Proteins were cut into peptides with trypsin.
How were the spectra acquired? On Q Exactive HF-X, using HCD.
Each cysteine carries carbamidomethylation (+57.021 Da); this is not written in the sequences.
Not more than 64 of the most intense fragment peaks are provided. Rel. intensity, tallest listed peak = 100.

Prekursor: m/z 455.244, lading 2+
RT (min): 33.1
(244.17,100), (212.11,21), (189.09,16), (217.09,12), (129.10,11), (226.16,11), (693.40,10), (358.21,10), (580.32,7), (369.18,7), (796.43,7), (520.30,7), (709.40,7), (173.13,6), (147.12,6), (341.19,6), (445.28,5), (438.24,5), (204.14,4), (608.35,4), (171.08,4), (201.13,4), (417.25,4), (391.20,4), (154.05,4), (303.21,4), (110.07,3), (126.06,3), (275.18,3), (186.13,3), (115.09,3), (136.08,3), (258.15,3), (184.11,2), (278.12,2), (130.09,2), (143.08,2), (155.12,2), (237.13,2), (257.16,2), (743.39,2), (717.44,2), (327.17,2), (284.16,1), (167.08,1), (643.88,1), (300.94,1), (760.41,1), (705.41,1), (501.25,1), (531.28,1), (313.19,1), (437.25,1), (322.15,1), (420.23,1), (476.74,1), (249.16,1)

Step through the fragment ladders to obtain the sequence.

For precursor m/z 455.244 and charge 2+: neutral mass 908.473 Da.

y ions in order from the C-terminus, measured from water plus a proton (19.018):
y1 147.12: +128.10 = K
y2 204.14: +57.02 = G
y3 303.21: +99.07 = V
y4 417.25: +114.04 = N
y5 580.32: +163.07 = Y
y6 693.40: +113.08 = L/I
What is left from the last y ion to MH+: 216.08 = tentatively D + T, or E + S, order unknown

So far the sequence reads [gap 216.08]LYNVGK, with masses in place of the unread parts. Leu and Ile weigh the same, so both are written L.

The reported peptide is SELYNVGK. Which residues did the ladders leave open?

- SE: calculated 216.075, observed 216.08
Peptide mass: 908.460 Da (calculated).

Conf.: confident, 99%
Marked peaks:
189.09,a(2)
217.09,b(2)
129.10,y(1)-H2O
693.40,y(6)
580.32,y(5)
147.12,y(1)
204.14,y(2)
417.25,y(4)
303.21,y(3)
186.13,y(2)-H2O
136.08,imm(Y)
130.09,y(1)-NH3
Probably co-isolated: LSTYGIQK, 2+, precursor 455.26. Ions: b(2) 201.13, y(2) 275.18, y(4) 445.28, y(5) 608.35, y(6) 709.40, y(7) 796.43